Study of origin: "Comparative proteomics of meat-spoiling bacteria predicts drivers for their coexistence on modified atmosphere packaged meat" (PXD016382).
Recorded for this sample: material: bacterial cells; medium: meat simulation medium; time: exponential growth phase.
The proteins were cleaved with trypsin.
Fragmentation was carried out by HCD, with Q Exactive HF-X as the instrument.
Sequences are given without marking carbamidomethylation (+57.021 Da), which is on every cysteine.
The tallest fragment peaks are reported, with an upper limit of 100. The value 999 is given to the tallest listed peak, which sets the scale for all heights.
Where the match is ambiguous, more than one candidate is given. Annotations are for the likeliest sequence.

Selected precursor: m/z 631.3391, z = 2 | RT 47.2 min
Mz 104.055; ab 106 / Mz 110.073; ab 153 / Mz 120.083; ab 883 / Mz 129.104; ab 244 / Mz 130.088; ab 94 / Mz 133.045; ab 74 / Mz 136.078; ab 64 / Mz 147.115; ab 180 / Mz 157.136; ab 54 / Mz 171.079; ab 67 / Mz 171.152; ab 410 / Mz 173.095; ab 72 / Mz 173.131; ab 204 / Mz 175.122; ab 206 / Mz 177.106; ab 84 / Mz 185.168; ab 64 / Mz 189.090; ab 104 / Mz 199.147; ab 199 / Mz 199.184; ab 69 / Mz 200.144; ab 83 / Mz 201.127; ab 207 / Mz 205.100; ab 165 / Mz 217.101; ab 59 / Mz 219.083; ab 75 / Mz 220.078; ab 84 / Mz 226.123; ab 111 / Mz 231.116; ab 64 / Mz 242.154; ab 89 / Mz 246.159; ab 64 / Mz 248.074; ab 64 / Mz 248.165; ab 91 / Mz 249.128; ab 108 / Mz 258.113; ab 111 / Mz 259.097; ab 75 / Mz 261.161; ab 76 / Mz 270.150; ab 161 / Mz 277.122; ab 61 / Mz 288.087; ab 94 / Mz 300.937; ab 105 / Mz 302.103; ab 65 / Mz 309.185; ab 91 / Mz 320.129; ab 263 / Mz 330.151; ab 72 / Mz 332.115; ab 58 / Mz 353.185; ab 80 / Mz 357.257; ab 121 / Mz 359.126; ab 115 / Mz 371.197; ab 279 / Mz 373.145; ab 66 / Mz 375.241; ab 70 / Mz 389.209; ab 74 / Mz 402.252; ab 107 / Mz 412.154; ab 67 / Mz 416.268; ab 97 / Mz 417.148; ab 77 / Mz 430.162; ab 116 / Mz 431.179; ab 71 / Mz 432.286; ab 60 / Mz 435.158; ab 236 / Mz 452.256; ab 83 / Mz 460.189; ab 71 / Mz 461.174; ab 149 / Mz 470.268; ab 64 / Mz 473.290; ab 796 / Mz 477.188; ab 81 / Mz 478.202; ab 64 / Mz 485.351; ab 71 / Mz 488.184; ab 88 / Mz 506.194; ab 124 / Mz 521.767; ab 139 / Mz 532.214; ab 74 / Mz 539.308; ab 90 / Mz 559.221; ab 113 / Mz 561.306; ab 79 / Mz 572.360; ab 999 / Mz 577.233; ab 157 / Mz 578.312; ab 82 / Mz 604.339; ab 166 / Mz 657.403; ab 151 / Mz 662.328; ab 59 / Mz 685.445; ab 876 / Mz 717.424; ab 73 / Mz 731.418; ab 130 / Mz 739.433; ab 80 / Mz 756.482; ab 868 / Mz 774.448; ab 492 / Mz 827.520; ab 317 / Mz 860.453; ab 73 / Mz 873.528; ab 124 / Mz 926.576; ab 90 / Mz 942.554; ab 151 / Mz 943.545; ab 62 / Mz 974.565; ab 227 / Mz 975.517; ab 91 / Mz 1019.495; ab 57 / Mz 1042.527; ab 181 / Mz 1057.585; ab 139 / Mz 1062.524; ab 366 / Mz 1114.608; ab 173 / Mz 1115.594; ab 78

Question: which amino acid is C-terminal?
The residue is arginine (R).

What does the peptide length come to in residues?
It has 13 residues.

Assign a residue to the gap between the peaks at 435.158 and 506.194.
Observed difference: 71.036. Matching residue: alanine (A). Residue mass: 71.037.

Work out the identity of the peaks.
m/z 120.083: F immonium
m/z 175.122: y1
m/z 177.106: a2
m/z 205.100: b2
m/z 242.154: int GIA
m/z 246.159: y2
m/z 258.113: int DAA
m/z 288.087: int GDD
m/z 302.103: int DDA
m/z 320.129: b3
m/z 359.126: int GDDA
m/z 371.197: int DAAI
m/z 416.268: y4
m/z 417.148: b4-H2O
m/z 435.158: b4
m/z 473.290: y5
m/z 478.202: a5
m/z 488.184: b5-H2O
m/z 506.194: b5
m/z 559.221: b6-H2O
m/z 572.360: y6
m/z 577.233: b6
m/z 685.445: y7
m/z 756.482: y8
m/z 827.520: y9
m/z 942.554: y10
m/z 1057.585: y11
m/z 1114.608: y12

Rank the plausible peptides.
- FGDDAAIVGGIAR (prob. 0.99)
Probable co-eluting peptide: STVTVGLGDALTK (2+), giving y1 147.115, b2 189.090, y2 248.165, b4 389.209, y4 432.286, y6 604.339, y7 717.424, y8 774.448, y10 974.565